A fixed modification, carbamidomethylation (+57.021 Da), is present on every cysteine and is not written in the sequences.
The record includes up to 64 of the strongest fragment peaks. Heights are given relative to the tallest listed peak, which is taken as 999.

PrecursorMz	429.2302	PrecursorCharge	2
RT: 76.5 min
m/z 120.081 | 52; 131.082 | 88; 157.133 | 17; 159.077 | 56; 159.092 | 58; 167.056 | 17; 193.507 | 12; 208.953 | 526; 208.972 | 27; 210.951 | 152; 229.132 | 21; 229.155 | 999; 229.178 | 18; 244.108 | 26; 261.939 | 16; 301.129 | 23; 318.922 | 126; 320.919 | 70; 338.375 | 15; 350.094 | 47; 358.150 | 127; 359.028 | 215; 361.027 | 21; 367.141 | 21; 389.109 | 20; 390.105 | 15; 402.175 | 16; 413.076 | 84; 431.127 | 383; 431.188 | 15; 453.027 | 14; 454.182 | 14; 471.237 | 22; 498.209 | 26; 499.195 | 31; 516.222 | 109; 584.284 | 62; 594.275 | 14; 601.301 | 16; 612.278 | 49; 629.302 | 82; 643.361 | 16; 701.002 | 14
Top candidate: SAGWNIPI
Probability correct: 0.95
Not ruled out: -
Mods: none; Elemental formula: C40H60N10O11; Calculated monoisotopic mass: 856.4443 Da; Backbone bonds with an ion: 4 of 7; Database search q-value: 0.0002; Species: Homo sapiens; Measured neutral mass: 856.446 Da; Specificity: one end was not made by the enzyme
Peaks accounted for: 229.155: y2 | 358.150: internal-GWN | 516.222: b5 | 131.082: a2 | 629.302: b6 | 159.092: immonium W | 159.077: b2 | 612.278: b6-NH3 | 499.195: b5-NH3 | 244.108: internal-GW | 498.209: b5-H2O | 301.129: internal-WN | 471.237: internal-GWNI | 402.175: b4

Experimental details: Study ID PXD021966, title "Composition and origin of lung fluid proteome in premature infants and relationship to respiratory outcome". The sample material stems from Homo sapiens. Protein cleavage by trypsin. Mass spectrometer Q Exactive, fragmentation HCD.